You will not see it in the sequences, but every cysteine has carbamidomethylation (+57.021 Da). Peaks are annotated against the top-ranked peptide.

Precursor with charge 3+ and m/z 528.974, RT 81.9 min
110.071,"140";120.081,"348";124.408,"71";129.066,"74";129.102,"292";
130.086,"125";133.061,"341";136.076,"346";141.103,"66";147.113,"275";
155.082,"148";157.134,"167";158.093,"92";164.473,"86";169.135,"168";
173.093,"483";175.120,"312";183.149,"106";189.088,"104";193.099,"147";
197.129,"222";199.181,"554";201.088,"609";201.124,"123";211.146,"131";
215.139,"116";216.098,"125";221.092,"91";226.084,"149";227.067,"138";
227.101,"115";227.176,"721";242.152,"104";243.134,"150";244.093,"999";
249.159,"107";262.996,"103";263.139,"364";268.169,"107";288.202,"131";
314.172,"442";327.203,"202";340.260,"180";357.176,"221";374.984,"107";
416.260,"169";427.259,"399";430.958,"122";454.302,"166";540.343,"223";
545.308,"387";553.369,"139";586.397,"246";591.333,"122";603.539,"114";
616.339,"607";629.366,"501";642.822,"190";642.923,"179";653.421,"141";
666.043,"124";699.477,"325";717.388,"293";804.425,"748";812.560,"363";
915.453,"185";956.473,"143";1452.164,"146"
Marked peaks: 175.120 (y1) | 288.202 (y2) | 416.260 (y3) | 545.308 (y4) | 616.339 (y5) | 717.388 (y6) | 804.425 (y7) | 201.088 (b2) | 314.172 (b3) | 427.259 (b4) | 540.343 (b5) | 653.421 (b6) | 158.093 (y1-NH3) | 915.453 (y8-NH3) | 173.093 (a2) | 340.260 (internal-LLL)
Call: AELLLLQSTAEQLR
Assignment confidence: 0.99
Molecular formula: C69H121N19O23; Theoretical neutral mass: 1583.8883 Da; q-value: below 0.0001; Protein's organism: Mus musculus; Measured neutral mass: 1583.900 Da

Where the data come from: This sample is of Mus musculus origin. Conditions of this sample: material: brain tryptic digest; dose: 100 ng peptide injected. Proteins were digested with trypsin. Which instrument and fragmentation? Q Exactive and HCD.